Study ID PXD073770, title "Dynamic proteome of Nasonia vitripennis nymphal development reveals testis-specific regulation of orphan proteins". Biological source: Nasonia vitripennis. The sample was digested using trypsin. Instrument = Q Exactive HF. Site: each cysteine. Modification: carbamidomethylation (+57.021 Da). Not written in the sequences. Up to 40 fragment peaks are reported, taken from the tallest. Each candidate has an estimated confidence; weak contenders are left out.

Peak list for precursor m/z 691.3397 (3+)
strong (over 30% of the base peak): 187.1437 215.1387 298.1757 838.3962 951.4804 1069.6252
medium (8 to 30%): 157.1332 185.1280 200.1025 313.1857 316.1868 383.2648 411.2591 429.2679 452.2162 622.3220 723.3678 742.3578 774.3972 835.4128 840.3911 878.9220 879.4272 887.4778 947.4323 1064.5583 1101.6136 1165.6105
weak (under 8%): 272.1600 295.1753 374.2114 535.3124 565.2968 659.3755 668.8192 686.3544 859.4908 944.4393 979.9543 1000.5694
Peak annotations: 157.13 = a2, 185.13 = b2, 374.21 = y4, 668.82 = y12++, 742.36 = y13++, 835.41 = y15++, 878.92 = y16++, 879.43 = y16++ iso1, 944.44 = y17++, 947.43 = y9, 979.95 = y18++
Sequence: LAMSSVFFNKGENCIAAGR [90%]
Modified residues: only the fixed ones
Bond coverage: 8 of 18
Species: Nasonia vitripennis
Measured neutral mass: 2070.997 Da
Order not shown by the fragments: S5-V6, F8-K10, G11-I15, A16-R19
Likely co-fragmented peptide: TLTIIDTGIGM[Oxidation]TK [z=2] - 215.14 = b2, 316.19 = b3, 429.27 = b4, 452.22 = y4, 565.30 = y5, 622.32 = y6, 723.37 = y7, 838.40 = y8, 951.48 = y9, 1064.56 = y10, 1165.61 = y11